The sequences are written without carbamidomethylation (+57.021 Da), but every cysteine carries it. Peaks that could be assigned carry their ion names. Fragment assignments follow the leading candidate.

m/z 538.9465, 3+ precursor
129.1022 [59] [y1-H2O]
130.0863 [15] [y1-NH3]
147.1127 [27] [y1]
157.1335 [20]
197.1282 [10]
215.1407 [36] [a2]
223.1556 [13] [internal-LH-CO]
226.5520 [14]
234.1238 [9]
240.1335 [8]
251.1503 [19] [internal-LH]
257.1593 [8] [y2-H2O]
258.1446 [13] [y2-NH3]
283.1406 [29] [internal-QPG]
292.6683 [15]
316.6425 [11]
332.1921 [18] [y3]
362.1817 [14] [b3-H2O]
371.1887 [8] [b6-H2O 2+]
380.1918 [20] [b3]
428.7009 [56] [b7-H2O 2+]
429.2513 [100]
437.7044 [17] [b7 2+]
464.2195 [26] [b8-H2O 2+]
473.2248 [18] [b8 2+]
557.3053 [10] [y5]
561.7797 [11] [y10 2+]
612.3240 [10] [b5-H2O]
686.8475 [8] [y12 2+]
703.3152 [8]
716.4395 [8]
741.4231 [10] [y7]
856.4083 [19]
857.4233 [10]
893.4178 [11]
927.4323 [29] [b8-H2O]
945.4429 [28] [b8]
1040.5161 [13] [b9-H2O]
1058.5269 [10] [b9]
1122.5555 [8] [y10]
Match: ELHIHEDAIQPGQK (0.99)
Elemental formula: C70H111N21O23; Theoretical neutral mass: 1613.8162 Da; Intensity explained: 68%; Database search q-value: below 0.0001; From protein: Adenine phosphoribosyltransferase (apt, H9UDI3); Termini: one end was not made by the enzyme; Residues the ladder does not order: E1-L2, H5-D7, Q10-P11, G12-Q13

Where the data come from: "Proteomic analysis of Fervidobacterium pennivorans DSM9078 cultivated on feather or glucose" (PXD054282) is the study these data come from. The origin of the sample is Fervidobacterium pennivorans DSM 9078. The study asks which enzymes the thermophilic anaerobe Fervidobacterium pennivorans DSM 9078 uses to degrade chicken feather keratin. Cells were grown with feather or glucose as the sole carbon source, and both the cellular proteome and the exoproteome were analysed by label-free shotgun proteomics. The protease here was trypsin. Data acquired on Orbitrap Exploris 480.